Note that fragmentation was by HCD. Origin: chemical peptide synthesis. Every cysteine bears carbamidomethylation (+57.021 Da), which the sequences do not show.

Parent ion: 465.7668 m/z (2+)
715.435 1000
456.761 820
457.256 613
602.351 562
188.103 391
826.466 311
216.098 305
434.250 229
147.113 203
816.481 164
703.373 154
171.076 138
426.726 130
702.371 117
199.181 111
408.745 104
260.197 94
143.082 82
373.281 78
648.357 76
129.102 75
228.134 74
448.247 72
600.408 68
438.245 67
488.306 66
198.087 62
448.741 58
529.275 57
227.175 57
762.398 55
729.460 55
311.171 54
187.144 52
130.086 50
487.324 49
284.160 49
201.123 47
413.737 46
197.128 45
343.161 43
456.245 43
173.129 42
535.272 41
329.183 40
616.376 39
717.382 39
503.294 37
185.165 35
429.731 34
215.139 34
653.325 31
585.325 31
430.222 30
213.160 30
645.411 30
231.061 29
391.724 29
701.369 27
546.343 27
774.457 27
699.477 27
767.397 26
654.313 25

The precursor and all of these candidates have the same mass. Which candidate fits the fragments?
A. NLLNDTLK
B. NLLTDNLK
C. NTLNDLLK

Answer: C

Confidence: very high
Labelled peaks: y1-H2O 129.102, y1-NH3 130.086, y1 147.113, int. TL-CO 187.144, a2 188.103, int. TL-H2O 197.128, b2-H2O 198.087, int. LL-CO 199.181, int. TL 215.139, b2 216.098, int. LL 227.175, int. LN 228.134, y2 260.197, b3-H2O 311.171, b3 329.183, int. LND 343.161, y3 373.281, y7^2 408.745, int. LNDL 456.245, p-H2O^2 456.761, p-NH3^2 457.256, y4 488.306, y5-NH3 585.325, y5 602.351, b6-H2O 653.325, b6-NH3 654.313, y6 715.435, b7-NH3 767.397, y7 816.481